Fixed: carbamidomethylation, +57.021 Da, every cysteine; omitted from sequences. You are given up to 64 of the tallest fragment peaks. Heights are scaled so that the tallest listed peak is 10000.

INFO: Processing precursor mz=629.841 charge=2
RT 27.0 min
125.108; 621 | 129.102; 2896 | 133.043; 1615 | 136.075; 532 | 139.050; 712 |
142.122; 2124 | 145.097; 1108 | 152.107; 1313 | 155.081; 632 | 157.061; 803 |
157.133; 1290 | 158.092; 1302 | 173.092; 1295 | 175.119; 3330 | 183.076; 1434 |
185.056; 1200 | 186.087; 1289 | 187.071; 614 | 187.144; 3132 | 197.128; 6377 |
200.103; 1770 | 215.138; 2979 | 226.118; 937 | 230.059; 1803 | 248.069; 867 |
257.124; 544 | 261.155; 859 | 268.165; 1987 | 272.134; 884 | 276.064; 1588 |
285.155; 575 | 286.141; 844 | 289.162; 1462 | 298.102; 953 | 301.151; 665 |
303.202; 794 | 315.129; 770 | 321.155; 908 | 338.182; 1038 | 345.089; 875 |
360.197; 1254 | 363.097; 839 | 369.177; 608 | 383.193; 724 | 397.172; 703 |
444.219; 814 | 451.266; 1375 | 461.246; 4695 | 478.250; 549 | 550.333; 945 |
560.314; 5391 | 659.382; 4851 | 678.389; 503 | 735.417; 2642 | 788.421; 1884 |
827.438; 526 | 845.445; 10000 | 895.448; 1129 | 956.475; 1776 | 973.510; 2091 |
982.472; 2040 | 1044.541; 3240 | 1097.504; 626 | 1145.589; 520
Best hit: LTAQGEVVTAGGR
Certainty: high
Could also be: n/a
Modified residues: none | Calculated monoisotopic mass: 1257.6677 Da | Explained intensity: 64% | Backbone bonds with an ion: 11 of 12 | Protein: Phosphoribosylamine--glycine ligase (purD, B4EYT3) | Location: 371-383 | Taxon: Proteus mirabilis | Neutral mass: 1257.667 Da | Order not shown by the fragments: none
Peak annotations: 175.12 is y1 | 289.16 is y3 | 360.20 is y4 | 461.25 is y5 | 560.31 is y6 | 659.38 is y7 | 788.42 is y8 | 845.45 is y9 | 973.51 is y10 | 1044.54 is y11 | 1145.59 is y12 | 215.14 is b2 | 158.09 is y1-NH3 | 272.13 is y3-NH3 | 444.22 is y5-NH3 | 827.44 is y9-H2O | 956.48 is y10-NH3 | 478.25 is y10-H2O^2+ | 197.13 is b2-H2O | 268.17 is b3-H2O | 187.14 is a2 | 145.10 is internal-TA-CO | 155.08 is internal-TA-H2O | 173.09 is internal-TA | 186.09 is internal-QG | 187.07 is internal-GE | 200.10 is internal-AQ | 257.12 is internal-AQG | 286.14 is internal-GEV | 301.15 is internal-TAQ | 315.13 is internal-QGE
Likely co-fragmented peptide: CDSCGQVLYR, 2+, precursor 629.27. Ions: 276.06 is b2 | 338.18 is y2 | 363.10 is b3 | 451.27 is y3 | 550.33 is y4 | 678.39 is y5 | 735.42 is y6 | 895.45 is y7 | 982.47 is y8 | 1097.50 is y9

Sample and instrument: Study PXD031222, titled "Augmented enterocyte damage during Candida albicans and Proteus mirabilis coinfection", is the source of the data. Organisms in this study: Candida albicans and Proteus mirabilis HI4320. The proteins were cleaved with trypsin. What were the spectra measured on? Q Exactive HF.